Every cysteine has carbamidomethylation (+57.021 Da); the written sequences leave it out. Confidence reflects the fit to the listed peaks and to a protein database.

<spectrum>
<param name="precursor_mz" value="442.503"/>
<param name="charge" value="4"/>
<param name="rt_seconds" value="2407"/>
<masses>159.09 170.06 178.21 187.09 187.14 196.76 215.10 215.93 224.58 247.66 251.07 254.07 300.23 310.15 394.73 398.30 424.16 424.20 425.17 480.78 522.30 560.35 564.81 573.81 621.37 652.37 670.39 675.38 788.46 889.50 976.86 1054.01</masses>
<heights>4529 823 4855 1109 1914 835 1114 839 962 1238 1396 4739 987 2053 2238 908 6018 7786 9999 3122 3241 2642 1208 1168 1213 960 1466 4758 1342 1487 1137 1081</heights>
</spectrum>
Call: ATHIVVWATLDKSLGR
Estimated confidence: very high
Modified residues: none
Theoretical neutral mass: 1765.9839 Da
Explained intensity: 37%
Backbone bonds with an ion: 8 of 15
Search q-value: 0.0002
Protein: Acyl-CoA dehydrogenase (fadE23, I7G5N6)
Protein's organism: Mycolicibacterium smegmatis
Observed mass: 1765.983 Da
Residues whose order the peaks leave open: A1-H3, I4-V5, K12-R16
Ions assigned: immonium W (159.09); b3 (310.15); y7^2+ (394.73); y9^2+ (480.78); b5 (522.30); y5 (560.35); y10-H2O^2+ (564.81); y10^2+ (573.81); b6 (621.37); y6 (675.38); y7 (788.46); y8 (889.50)

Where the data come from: The sample derives from Mycolicibacterium smegmatis. Recorded for this sample: material: cells; genotype: wild type (untagged); time: stationary phase (24 h); medium: Middlebrook 7H9 with 0.2% glycerol and 0.05% Tween 80; extract: anti-FLAG immunoprecipitation eluate. For digestion, trypsin was used. Run on Orbitrap Fusion Lumos, fragmented with HCD.